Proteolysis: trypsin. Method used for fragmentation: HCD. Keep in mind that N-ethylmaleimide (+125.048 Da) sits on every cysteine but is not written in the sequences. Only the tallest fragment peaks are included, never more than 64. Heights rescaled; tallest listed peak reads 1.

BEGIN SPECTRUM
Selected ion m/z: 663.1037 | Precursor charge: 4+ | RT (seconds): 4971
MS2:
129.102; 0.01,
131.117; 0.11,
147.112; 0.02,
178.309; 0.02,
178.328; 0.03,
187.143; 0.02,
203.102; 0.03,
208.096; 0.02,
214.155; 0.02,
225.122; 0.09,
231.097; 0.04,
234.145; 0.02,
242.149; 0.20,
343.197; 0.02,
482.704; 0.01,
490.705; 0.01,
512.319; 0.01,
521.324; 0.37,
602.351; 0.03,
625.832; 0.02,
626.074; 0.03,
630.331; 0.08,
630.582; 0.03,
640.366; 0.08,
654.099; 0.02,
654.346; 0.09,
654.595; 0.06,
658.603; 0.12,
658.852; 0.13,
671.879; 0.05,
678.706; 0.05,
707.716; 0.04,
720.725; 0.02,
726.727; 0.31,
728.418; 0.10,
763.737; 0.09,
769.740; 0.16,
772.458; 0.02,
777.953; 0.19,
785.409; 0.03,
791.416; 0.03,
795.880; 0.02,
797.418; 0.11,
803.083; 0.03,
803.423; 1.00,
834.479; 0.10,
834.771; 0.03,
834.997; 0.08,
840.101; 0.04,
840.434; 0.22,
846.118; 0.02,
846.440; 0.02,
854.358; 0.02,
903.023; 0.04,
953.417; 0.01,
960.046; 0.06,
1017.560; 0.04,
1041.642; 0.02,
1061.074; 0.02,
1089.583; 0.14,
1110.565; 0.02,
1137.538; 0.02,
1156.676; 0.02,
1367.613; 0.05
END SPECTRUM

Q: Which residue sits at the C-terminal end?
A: K = lysine.

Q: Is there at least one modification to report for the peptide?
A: No, there is none to report.

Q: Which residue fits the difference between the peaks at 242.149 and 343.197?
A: Difference 101.048, in line with threonine (T) (residue mass 101.048).

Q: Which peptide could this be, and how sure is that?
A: LQTEGSDNHLVLWDLRPLGLTGSK
Estimated probability: 0.99

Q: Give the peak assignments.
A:
  803.423 y22+++
  521.324 y10++
  726.727 y20+++
  242.149 b2
  777.953 y14++
  769.740 y21+++
  1089.583 y20++
  658.852 precursor-NH3++++
  658.603 precursor-H2O++++
  728.418 y13++
  225.122 b2-NH3
  640.366 y17+++
  960.046 y17++
  671.879 y12++
  678.706 y18+++
  903.023 y16++
  231.097 int. TE
  1017.560 y18++
  707.716 y19+++
  203.102 int. TE-CO
  602.351 y16+++
  343.197 b3
  846.118 y23+++
  772.458 y8
  147.112 y1
  795.880 b14-H2O++
  1041.642 y10
  1061.074 y19++
  1156.676 y11
  214.155 a2
  234.145 y2
  512.319 y10-H2O++
  129.102 y1-H2O
  482.704 b9-H2O++

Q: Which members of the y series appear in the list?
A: y1, y2, y8, y10, y11, y12, y13, y14, y16, y17, y18, y19, y20, y21, y22 and y23.